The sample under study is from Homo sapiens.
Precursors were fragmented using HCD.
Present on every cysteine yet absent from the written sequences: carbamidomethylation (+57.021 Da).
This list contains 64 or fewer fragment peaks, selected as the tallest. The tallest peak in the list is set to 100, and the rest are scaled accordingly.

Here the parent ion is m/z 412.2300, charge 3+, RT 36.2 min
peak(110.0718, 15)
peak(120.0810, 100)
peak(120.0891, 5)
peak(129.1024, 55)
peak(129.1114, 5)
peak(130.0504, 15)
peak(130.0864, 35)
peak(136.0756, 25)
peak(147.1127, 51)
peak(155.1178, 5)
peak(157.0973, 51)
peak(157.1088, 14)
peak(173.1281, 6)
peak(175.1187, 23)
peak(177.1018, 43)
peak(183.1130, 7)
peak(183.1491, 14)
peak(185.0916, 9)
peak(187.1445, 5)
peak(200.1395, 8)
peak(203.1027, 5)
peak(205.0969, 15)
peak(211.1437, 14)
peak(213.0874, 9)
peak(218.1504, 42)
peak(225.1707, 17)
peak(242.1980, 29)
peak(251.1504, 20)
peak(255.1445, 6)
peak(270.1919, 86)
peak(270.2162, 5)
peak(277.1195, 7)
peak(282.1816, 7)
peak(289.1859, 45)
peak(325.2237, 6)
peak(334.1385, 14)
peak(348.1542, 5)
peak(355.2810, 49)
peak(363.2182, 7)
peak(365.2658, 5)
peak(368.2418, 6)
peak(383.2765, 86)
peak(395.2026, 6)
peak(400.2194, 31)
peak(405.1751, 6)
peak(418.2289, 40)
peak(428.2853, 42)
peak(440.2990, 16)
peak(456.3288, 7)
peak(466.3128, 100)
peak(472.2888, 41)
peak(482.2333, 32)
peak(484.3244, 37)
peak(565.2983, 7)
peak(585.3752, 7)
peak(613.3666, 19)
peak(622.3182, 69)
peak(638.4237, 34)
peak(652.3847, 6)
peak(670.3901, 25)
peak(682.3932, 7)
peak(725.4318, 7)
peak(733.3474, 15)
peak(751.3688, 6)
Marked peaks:
147.1127  y1 +K
218.1504  y2 +A
289.1859  y3 +A
418.2289  y4 +E
565.2983  y5 +F
622.3182  y6 +G
751.3688  y7 +E
270.1919  b2 +RI
383.2765  b3 +I
484.3244  b4 +T
613.3666  b5 +E
670.3901  b6 +G
129.1024  y1-H2O
130.0864  y1-NH3
200.1395  y2-H2O
400.2194  y4-H2O
733.3474  y7-H2O
365.2658  b3-H2O
466.3128  b4-H2O
652.3847  b6-H2O
129.1114  a1
242.1980  a2
355.2810  a3
456.3288  a4
585.3752  a5
177.1018  GF-CO internal
205.0969  GF internal
277.1195  FE internal
334.1385  EGF internal
348.1542  FEA internal
405.1751  GFEA internal
120.0810  Imm-F
Best candidate: RIITEGFEAAK
P(correct): 99%
Next best: none
Modified residues: none
Calculated mass: 1233.6717 Da
Explained intensity: 69%
Bonds covered: 9 of 10
Protein match: T-complex protein 1 subunit zeta (CCT6A, P40227)
Organism: Homo sapiens
Observed mass: 1233.668 Da
Residues whose order the peaks leave open: R1-I2